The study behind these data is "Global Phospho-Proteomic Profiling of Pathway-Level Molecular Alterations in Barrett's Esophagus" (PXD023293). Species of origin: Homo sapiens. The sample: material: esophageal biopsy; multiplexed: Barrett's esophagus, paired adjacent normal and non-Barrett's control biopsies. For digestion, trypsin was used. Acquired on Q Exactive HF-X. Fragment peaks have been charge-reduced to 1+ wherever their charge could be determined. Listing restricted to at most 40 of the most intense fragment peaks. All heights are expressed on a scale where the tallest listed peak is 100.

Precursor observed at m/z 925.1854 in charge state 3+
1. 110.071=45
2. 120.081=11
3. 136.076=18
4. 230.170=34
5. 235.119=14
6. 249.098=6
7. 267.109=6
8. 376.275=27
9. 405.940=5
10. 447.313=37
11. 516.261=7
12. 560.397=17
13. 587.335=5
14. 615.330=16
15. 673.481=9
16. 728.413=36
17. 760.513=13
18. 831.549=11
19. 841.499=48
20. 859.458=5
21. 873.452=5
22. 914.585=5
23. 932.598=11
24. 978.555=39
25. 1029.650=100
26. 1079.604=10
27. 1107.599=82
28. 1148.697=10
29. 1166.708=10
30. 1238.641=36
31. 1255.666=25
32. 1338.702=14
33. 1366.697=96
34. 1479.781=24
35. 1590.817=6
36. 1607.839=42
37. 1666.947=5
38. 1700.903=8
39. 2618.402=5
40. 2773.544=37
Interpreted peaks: 376.275 y1 +K[TMT6plex], 447.313 y2 +A, 560.397 y3 +I, 673.481 y4 +L, 760.513 y5 +S, 831.549 y6 +A, 932.598 y7 +T, 1029.650 y8 +P, 1166.708 y9 +H, 1666.947 y13, 516.261 b3 +[TMT6plex]-DGN, 615.330 b4 +V, 728.413 b5 +L, 841.499 b6 +L, 978.555 b7 +H, 1107.599 b8 +E, 1238.641 b9 +M, 1366.697 b10 +Q, 1479.781 b11 +I, 1607.839 b12 +Q, 914.585 y7-H2O, 1148.697 y9-H2O, 1590.817 b12-NH3, 587.335 a4, 1079.604 a8, 1338.702 a10, 2773.544 precursor, 235.119 int(HP), 249.098 int(HE-H2O), 267.109 int(HE), 110.071 immonium H, 230.170 whole tag
Best hit: [TMT6plex]-DGNVLLHEMQIQHPTASLIAK[TMT6plex] - almost certain, 99%
Intensity explained: 91%
Measured neutral mass: 2772.534 Da
Residues the ladder does not order: D1-N3